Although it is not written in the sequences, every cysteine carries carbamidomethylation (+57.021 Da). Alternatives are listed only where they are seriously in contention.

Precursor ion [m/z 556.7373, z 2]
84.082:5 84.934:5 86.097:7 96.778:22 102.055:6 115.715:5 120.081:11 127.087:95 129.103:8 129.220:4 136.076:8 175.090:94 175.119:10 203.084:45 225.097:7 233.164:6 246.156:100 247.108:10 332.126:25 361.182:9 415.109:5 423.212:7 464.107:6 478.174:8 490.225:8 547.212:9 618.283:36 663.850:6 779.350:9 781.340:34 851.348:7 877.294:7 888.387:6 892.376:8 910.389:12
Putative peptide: AMEYGAEN[Deamidated]AR
Estimated confidence: 99%
PTMs: deamidation on N8
Monoisotopic mass: 1111.4604 Da
Precursor error: -0.3 ppm
Matched intensity: 61%
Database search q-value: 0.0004
From protein: Argininosuccinate synthase (argG, Q8X9M0)
Species: Escherichia coli
Neutral mass: 1111.460 Da
Fragment matches: 246.156 [y2], 175.090 [a2], 203.084 [b2], 618.283 [y6], 781.340 [y7], 332.126 [b3], 910.389 [y8], 175.119 [y1], 361.182 [y3], 490.225 [y4], 136.076 [immonium Y], 892.376 [y8-H2O], 102.055 [immonium E]

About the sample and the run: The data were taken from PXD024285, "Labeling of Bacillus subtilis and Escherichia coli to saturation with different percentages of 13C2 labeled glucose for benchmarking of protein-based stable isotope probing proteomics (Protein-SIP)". The study's record names Escherichia coli and Bacillus subtilis subsp. subtilis 6051-HGW. Conditions of this sample: strain: K12; material: cells; medium: M9 minimal medium with glucose; treatment: glucose-2-13C labeling; dose: 0% 13C2 glucose (natural abundance). The protein sample was treated with trypsin for digestion. Precursors were fragmented using HCD; instrument: Q Exactive Plus.